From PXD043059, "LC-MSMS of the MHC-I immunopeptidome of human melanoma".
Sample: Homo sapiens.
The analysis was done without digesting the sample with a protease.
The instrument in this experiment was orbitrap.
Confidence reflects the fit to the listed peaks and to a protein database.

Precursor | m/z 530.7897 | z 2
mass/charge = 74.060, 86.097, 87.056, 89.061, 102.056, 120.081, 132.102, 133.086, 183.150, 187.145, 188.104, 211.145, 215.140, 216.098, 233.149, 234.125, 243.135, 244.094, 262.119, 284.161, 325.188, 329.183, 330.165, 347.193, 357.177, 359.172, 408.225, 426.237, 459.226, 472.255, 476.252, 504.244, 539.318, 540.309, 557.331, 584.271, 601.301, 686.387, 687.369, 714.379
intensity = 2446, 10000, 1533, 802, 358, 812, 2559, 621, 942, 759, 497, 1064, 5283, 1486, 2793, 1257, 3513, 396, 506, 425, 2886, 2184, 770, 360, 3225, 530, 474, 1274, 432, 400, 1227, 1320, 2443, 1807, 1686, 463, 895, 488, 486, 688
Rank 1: LENFPLNTI
Estimated probability: 99%
Mods: none
Monoisotopic mass: 1059.5601 Da
Precursor mass error: +4.5 ppm
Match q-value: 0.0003
Taxon: Homo sapiens
Residues the ladder does not order: L1-E2
Explained peaks:
  132.102 y1
  233.149 y2
  347.193 y3
  557.331 y5
  243.135 b2
  357.177 b3
  504.244 b4
  601.301 b5
  714.379 b6
  330.165 y3-NH3
  539.318 y5-H2O
  540.309 y5-NH3
  686.387 y6-H2O
  687.369 y6-NH3
  584.271 b5-NH3
  215.140 a2
  329.183 a3
  476.252 a4
  183.150 internal PL-CO
  188.104 internal NT-CO
  211.145 internal PL
  216.098 internal NT
  234.125 internal NF-CO
  244.094 internal EN
  262.119 internal NF
  325.188 internal PLN
  359.172 internal NFP
  426.237 internal PLNT
  472.255 internal NFPL
  74.060 imm(T)
  86.097 imm(L/I)
  87.056 imm(N)
  102.056 imm(E)
  120.081 imm(F)